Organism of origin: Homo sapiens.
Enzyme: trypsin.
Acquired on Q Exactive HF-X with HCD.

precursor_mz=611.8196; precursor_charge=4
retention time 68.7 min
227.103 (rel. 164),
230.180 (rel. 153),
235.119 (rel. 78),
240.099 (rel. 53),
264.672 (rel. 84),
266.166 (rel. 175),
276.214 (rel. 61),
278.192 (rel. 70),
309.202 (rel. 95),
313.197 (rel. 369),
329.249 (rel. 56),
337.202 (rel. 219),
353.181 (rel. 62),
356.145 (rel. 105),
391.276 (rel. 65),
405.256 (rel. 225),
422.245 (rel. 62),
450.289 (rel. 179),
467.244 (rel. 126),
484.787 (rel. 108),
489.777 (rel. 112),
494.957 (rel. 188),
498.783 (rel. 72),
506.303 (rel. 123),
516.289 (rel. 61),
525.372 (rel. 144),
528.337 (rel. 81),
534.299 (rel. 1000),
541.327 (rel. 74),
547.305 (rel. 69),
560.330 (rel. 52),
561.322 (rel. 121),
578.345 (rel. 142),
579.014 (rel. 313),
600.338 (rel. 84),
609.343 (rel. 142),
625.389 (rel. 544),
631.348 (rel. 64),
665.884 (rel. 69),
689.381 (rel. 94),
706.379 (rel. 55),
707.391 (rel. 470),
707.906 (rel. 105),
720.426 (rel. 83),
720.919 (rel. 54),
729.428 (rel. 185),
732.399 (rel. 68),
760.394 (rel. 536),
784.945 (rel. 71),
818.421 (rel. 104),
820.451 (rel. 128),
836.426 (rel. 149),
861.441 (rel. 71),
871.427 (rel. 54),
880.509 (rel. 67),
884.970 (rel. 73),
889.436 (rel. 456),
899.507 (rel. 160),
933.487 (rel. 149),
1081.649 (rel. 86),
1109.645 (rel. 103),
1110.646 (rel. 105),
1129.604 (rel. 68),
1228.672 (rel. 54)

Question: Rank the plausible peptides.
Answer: R[Label:13C(6)]LEEPEEPK[Label:2H(4)]VLT[Phospho]PEEQLADK[Label:2H(4)]
Probability correct: 0.99
Not ruled out: nothing close

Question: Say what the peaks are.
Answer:
| m/z | ion |
|---|---|
| 266.166 | y2 |
| 337.202 | y3 |
| 450.289 | y4 |
| 578.345 | y5 |
| 707.391 | y6 |
| 836.426 | y7 |
| 933.487 | y8 |
| 467.244 | y8++ |
| 276.214 | b2 |
| 405.256 | b3 |
| 534.299 | b4 |
| 631.348 | b5 |
| 760.394 | b6 |
| 889.436 | b7 |
| 609.343 | b10++ |
| 665.884 | b11++ |
| 560.330 | y5-H2O |
| 561.322 | y5-NH3 |
| 689.381 | y6-H2O |
| 818.421 | y7-H2O |
| 1129.604 | y10-H3PO4 |
| 1228.672 | y11-H3PO4 |
| 729.428 | y13-H3PO4++ |
| 516.289 | b4-H2O |
| 871.427 | b7-H2O |
| 600.338 | b10-H2O++ |
| 820.451 | b14-H3PO4++ |
| 884.970 | b15-H3PO4++ |
| 506.303 | a4 |
| 732.399 | a6 |
| 861.441 | a7 |
| 227.103 | int(EP) |
| 230.180 | int(PK[Label:2H(4)]) |
| 329.249 | int(PK[Label:2H(4)]V) |
| 356.145 | int(EEP) |

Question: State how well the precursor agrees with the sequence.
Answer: Theoretical m/z = 611.8180, thus error = +2.6 ppm.